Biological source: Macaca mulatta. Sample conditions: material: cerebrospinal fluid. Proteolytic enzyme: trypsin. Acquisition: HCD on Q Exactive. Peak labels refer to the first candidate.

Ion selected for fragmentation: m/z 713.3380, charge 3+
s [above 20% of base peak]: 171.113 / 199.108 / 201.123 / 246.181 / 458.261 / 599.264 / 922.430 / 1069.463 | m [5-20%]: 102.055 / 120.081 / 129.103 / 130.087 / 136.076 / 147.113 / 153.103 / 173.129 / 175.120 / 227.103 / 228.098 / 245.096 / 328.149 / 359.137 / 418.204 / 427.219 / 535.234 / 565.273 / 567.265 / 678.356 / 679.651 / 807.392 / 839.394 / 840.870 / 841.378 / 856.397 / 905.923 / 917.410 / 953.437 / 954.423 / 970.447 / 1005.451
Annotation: 147.11 [y1]; 246.18 [y2]; 458.26 [y4]; 917.41 [y8]; 856.40 [y15++]; 905.92 [y16++]; 970.45 [y17++]; 679.65 [y18+++]; 199.11 [b2]; 328.15 [b3]; 427.22 [b4]; 129.10 [y1-H2O]; 130.09 [y1-NH3]; 171.11 [a2]; 102.06 [Imm-E]
Sequences that fit: {"TPEVTC[+57.0215]VVVDVSQEDPDVK plus a sodium ion in place of a proton (+21.982 Da), site not determined": 0.40}
Precursor neutral mass: 2136.992 Da